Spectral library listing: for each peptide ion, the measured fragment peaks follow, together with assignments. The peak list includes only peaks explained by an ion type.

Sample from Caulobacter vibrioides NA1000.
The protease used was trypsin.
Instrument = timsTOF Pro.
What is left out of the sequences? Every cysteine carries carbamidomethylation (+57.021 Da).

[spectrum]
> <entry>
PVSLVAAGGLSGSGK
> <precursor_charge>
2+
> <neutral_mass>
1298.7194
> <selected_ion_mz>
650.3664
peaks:
266.148,"60" [b3-H2O]
284.159,"196" [b3]
300.189,"49" [int VSL]
348.186,"36" [y4]
369.250,"98" [a4]
379.235,"39" [b4-H2O]
397.243,"199" [b4]
435.221,"67" [y5]
468.322,"81" [a5]
478.301,"44" [b5-H2O]
496.317,"89" [b5]
552.305,"40" [y13^2]
567.350,"293" [b6]
605.325,"215" [y7]
662.344,"131" [y8]
733.386,"243" [y9]
804.421,"406" [y10]
903.488,"298" [y11]
1016.589,"53" [y12]
1103.606,"254" [y13]
1299.729,"999" [precursor]
Conf.: secure

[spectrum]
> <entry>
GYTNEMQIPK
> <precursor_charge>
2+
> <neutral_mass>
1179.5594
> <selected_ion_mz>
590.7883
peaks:
244.163,"157" [y2]
322.138,"212" [b3]
476.181,"108" [int TNEM]
485.307,"106" [y4]
565.222,"197" [b5]
616.352,"561" [y5]
678.248,"173" [b6-H2O]
745.387,"440" [y6]
807.292,"171" [b7-NH3]
859.430,"528" [y7]
919.393,"207" [b8-H2O]
937.407,"108" [b8]
960.478,"999" [y8]
Conf.: secure